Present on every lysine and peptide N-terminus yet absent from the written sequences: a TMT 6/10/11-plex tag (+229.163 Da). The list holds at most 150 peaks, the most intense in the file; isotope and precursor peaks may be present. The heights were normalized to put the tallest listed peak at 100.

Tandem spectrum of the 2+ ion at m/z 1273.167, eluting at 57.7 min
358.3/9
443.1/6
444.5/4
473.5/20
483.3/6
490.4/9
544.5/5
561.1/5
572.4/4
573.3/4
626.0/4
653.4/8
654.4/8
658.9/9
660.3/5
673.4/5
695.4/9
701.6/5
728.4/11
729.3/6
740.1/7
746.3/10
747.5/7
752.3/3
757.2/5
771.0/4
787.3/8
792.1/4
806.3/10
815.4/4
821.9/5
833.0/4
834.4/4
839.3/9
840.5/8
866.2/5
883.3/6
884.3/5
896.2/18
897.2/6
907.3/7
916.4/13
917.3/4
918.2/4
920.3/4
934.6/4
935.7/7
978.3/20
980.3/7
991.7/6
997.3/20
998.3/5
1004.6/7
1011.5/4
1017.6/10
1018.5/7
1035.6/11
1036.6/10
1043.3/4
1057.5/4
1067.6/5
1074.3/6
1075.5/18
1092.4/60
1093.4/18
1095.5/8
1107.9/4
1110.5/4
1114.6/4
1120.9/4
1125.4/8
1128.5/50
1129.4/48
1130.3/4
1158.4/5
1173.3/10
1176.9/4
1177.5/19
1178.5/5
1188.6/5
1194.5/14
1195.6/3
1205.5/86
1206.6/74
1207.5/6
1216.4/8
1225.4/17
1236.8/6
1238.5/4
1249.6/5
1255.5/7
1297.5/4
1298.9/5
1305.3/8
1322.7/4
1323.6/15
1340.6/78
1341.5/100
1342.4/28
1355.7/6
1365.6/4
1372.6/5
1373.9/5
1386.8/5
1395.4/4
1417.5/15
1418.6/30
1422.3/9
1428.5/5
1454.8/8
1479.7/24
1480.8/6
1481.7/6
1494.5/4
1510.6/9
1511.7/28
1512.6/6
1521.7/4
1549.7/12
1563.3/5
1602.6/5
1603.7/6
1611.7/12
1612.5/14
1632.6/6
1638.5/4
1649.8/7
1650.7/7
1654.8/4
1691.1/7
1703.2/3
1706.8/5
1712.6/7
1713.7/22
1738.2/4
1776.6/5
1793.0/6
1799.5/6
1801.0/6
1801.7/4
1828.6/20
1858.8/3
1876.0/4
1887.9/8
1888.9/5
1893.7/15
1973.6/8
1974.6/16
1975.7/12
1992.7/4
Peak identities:
- y2, 490.4
- y3, 653.4
- y4, 752.3
- y5, 839.3
- y6, 896.2
- y7, 997.3
- y8, 1128.5
- y10, 1340.6
- y12, 1510.6
- y13, 1611.7
- y13^2, 806.3
- y14, 1712.6
- b4, 572.4
- b6, 746.3
- b9, 1035.6
- b10, 1092.4
- b11, 1205.5
- b13, 1417.5
- b15, 1649.8
- b16, 1706.8
- y8-18, 1110.5
- y9-18, 1225.4
- y10-17, 1323.6
- b6-18, 728.4
- b7-18, 815.4
- b8-18, 916.4
- b9-18, 1017.6
- b10-18, 1074.3
- a11, 1177.5
- a2 or y1-18, 358.3
- b6-18+i, 729.3
- y6+i, 897.2
- b8-18+i, 917.3
- y7+i, 998.3
- b9-18+i, 1018.5
- b10+i, 1093.4
- b11+i, 1206.6
- y13+i, 1612.5
- b15+i, 1650.7
Best match: GVSVSSSTTGLPDMTGSVYNK, probability 99%
Elemental formula: C103[13C]8H183N25[15N]2O38S
Calculated monoisotopic mass: 2544.3147 Da
Bonds covered: 14 of 20
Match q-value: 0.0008
Precursor neutral mass: 2544.319 Da

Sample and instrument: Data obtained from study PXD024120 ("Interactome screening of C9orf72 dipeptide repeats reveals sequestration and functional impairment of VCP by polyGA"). Source species: Homo sapiens. Biotin labelling of BioID2-DPR expressing HEK293T cells, streptavidin bead pull-down, on-bead trypsin digestion, C18 desalting, TMT labelling; 50 cm EASY-spray column, Orbitrap Fusion Lumos, MultiNotch MS3. Experimental condition: strain: HEK293T; material: cells; extract: streptavidin pull-down of biotinylated proteins; mixed conditions: BioID2 alone, BioID2-polyGP, -polyGA, -polyPA, -polyGR, -polyPR, pools. The sample was digested using trypsin. MS2 spectra: CID, acquired on Orbitrap Fusion Lumos. Low-resolution MS/MS; allow 0.5 m/z on fragment masses.